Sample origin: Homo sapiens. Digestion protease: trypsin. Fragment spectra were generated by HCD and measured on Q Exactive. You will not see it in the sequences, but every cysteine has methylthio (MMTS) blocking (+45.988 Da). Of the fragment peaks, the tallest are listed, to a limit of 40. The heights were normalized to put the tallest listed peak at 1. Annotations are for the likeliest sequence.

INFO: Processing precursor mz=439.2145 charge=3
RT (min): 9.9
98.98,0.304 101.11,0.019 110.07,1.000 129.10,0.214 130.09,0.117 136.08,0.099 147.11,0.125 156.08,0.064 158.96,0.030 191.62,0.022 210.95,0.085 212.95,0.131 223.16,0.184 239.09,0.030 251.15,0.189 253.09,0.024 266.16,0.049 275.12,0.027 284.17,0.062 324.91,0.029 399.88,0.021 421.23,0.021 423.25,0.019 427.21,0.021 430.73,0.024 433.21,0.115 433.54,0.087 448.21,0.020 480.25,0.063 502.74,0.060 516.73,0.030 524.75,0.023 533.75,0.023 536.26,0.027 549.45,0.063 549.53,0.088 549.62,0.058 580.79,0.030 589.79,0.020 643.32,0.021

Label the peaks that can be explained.
147.11 = y1 | 284.17 = y2 | 421.23 = y3 | 536.26 = y4 | 589.79 = y9^2 | 251.15 = b2 | 480.25 = b4 | 643.32 = b5 | 448.21 = b7^2 | 516.73 = b8^2 | 129.10 = y1-18 | 130.09 = y1-17 | 266.16 = y2-18 | 580.79 = y9-18^2 | 223.16 = a2 | 433.21 = parent-18^3 | 433.54 = parent-17^3 | 253.09 = internal HD | 275.12 = internal HH | 101.11 = imm. K | 110.07 = imm. H | 136.08 = imm. Y

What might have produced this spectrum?
HLTQYHDHHK, 99%

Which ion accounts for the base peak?
The ion observed at m/z 110.07 is imm. H. It represents the immonium ion of histidine.